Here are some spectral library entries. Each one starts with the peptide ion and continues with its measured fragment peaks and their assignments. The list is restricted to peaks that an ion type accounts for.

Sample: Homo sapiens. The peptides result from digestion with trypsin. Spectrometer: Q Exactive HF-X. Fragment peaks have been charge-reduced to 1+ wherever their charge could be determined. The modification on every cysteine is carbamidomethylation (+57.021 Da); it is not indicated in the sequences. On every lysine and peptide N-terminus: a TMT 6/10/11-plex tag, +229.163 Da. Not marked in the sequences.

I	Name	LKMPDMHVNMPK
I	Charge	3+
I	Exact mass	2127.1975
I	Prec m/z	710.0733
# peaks
peak 110.071 / 344 (immonium H)
peak 230.170 / 999 (tag ion)
peak 343.254 / 44 (b1)
peak 376.276 / 597 (y1)
peak 473.329 / 523 (y2)
peak 604.370 / 57 (y3)
peak 700.513 / 58 (b2)
peak 718.413 / 182 (y4)
peak 817.486 / 72 (y5)
peak 1043.634 / 659 (b5)
peak 1174.674 / 231 (b6)
peak 1283.738 / 268 (a7)
peak 1311.733 / 294 (b7)
peak 1524.848 / 107 (b9)
$$$$
Assignment confidence: 0.99